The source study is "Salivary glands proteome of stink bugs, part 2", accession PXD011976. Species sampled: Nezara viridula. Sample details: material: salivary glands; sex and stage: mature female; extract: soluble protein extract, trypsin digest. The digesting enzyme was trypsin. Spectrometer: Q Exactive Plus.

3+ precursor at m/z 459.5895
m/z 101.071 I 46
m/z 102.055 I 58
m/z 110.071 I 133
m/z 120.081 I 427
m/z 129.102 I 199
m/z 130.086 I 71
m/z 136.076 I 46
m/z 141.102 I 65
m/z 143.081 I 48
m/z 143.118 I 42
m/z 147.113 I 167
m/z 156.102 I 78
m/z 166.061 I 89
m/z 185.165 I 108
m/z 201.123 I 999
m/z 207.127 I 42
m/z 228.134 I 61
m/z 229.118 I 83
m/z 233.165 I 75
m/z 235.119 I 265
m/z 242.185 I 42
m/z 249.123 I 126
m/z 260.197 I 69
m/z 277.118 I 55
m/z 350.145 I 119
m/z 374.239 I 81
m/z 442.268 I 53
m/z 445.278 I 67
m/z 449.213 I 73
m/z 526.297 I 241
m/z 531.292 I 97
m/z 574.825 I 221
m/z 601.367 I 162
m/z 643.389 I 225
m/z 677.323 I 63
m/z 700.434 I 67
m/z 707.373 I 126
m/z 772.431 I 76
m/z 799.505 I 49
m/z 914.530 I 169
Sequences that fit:
1) DIPHDVVNINLK	99%
PTMs: none | Elemental formula: C61H101N17O19 | Matched intensity: 63% | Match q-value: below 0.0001 | From protein: Uncharacterized protein (NEZAVI_LOCUS1616, A0A9P0E5B2) | Protein's organism: Nezara viridula | Observed mass: 1375.747 Da | Residues whose order the peaks leave open: D1-I2, N8-I9
Matched peaks: 110.071 [imm(H)], 129.102 [y1-H2O], 130.086 [y1-NH3], 147.113 [y1], 201.123 [a2], 228.134 [internal NI], 229.118 [b2], 235.119 [internal PH], 242.185 [y2-H2O], 260.197 [y2], 350.145 [internal PHD], 374.239 [y3], 449.213 [internal PHDV], 526.297 [y9++], 574.825 [y10++], 601.367 [y5], 677.323 [b6], 700.434 [y6], 799.505 [y7], 914.530 [y8]